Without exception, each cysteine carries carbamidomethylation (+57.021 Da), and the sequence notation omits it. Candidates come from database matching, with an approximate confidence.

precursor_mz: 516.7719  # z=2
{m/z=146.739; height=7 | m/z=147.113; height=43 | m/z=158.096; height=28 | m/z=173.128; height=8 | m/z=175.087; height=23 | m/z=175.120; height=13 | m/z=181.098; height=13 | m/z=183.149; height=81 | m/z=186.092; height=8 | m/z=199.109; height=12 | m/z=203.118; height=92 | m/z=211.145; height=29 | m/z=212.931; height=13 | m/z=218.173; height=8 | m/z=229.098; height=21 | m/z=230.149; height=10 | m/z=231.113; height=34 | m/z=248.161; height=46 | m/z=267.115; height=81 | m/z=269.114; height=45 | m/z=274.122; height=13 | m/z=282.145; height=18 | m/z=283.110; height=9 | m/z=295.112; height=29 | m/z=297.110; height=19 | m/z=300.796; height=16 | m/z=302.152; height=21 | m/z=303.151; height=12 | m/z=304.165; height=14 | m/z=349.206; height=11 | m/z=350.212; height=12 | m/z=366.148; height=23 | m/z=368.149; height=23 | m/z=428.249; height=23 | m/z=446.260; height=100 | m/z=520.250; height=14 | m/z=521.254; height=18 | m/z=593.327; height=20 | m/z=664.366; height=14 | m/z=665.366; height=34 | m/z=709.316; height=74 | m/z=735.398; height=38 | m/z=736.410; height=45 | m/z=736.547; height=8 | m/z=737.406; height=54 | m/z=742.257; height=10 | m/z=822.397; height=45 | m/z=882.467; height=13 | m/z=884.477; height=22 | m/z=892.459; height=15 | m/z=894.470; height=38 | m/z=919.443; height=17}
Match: LPIGDQFDK
Match probability: 95%
Formula: C47H73N11O15
Calculated monoisotopic mass: 1031.5288 Da
Intensity explained: 21%
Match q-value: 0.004
Residues whose order the peaks leave open: G4-D8
Assignments: 147.113 [y1]; 183.149 [a2]; 211.145 [b2]; 520.250 [y4-NH3]; 709.316 [y6]; 822.397 [y7]; 919.443 [y8]
Apparently also in the isolation window: M(ox)FAAFPTTK, 2+, precursor 515.26. Ions: 248.161 [y2]; 295.112 [b2]; 349.206 [y3]; 366.148 [b3]; 446.260 [y4]; 593.327 [y5]; 664.366 [y6]; 735.398 [y7]; 882.467 [y8]

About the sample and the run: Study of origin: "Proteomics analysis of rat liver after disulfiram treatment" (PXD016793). Sample origin: Rattus norvegicus. Digested with trypsin. Mass spectrometer: Q Exactive. Fragmentation method: HCD.